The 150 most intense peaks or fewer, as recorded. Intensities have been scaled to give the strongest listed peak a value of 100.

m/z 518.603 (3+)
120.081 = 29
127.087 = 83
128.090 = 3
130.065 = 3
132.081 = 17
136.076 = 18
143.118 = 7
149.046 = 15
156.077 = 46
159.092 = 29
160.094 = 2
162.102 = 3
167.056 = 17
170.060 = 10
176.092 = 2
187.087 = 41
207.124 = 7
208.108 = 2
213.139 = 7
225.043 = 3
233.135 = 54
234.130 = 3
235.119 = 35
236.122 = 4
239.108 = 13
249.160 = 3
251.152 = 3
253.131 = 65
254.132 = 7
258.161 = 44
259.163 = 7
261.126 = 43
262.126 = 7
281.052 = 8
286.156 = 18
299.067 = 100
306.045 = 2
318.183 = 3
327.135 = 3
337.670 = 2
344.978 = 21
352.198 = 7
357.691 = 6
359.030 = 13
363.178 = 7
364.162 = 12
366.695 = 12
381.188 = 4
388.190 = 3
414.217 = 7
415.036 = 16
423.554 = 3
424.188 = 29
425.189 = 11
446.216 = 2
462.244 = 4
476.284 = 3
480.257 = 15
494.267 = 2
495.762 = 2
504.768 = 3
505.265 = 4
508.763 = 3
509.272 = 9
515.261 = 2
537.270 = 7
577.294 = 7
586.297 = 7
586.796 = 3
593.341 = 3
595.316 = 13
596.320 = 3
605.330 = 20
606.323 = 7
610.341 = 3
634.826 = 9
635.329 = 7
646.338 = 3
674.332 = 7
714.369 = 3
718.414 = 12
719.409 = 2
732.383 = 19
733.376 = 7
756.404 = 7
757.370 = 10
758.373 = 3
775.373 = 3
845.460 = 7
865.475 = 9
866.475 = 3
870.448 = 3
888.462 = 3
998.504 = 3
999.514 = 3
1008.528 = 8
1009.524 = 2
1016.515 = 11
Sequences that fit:
1. VWPYYLHTIQPH | 99%
Chemical formula: C77H104N18O17
Cleavages seen: 10 of 11
From protein: 2,3-bisphosphoglycerate-dependent phosphoglycerate mutase (gpmA, Q576R3)
Protein's organism: Brucella abortus
Precursor neutral mass: 1552.787 Da
Identified fragments:
mz,ion
253.131,y2
156.077,y1
258.161,a2
235.119,y2-H2O
159.092,imm. W
424.188,PYY internal
732.383,y6
136.076,imm. Y
286.156,b2
480.257,HTIQ internal
595.316,y5
364.162,y3-NH3
366.695,y6²⁺
425.189,PYY internal M+1
634.826,y10²⁺
1008.528,y8
674.332,PYYLH internal
586.297,y9²⁺
352.198,LHT internal
845.460,y7
254.132,y2 M+1
259.163,a2 M+1
537.270,PYYL internal
577.294,y9-H2O²⁺
414.217,YLH internal
635.329,y10²⁺ M+1
363.178,y3-H2O
357.691,y6-H2O²⁺
236.122,y2-H2O M+1
505.265,y8²⁺ M+1
381.188,y3
714.369,y6-H2O
504.768,y8²⁺
586.796,y9²⁺ M+1
596.320,y5 M+1
423.554,y10³⁺
160.094,imm. W M+1
515.261,YLHT internal
1009.524,y8 M+1
495.762,y8-H2O²⁺
494.267,y4

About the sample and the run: Origin (species): Brucella abortus. Experimental condition: strain: 104-M; material: cells. enzyme=trypsin. MS instrument: Q Exactive.